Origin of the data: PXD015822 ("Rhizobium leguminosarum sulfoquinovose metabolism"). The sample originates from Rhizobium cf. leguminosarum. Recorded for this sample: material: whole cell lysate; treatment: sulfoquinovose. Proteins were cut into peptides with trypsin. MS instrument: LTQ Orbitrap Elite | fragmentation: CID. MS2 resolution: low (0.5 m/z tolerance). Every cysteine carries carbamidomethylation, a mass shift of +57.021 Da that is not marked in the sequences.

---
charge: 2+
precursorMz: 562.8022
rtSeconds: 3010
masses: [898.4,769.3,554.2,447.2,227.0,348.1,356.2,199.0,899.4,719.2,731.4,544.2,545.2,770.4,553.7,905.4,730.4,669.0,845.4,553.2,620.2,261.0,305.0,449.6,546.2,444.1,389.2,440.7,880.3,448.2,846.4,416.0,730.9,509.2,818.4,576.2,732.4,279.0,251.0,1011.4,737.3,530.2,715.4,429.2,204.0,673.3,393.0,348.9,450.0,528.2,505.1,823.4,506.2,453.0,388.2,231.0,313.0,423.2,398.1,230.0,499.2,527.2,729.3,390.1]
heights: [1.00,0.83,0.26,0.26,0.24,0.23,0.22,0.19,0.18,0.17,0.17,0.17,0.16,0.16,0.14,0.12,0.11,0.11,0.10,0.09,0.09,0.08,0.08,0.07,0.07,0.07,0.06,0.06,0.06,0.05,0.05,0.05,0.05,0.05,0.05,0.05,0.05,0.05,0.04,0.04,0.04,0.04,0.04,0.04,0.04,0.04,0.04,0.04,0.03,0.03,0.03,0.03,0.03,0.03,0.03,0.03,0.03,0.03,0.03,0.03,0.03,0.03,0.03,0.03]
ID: IIEPYGFSAK (0.99)
Modified residues: none
Monoisotopic mass: 1123.5914 Da
Error: -1.3 ppm
Matched intensity: 47%
Bonds covered: 6 of 9
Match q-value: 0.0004
Order not shown by the fragments: P4-Y5, S8-K10
Identified fragments:
898.4,y(8)
769.3,y(7)
227.0,b(2)
356.2,b(3)
199.0,a(2)
899.4,y(8) 13C
770.4,y(7) 13C
553.7,p-H2O²⁺
305.0,y(3)
880.3,y(8)-H2O
509.2,y(5)
1011.4,y(9)
673.3,b(6)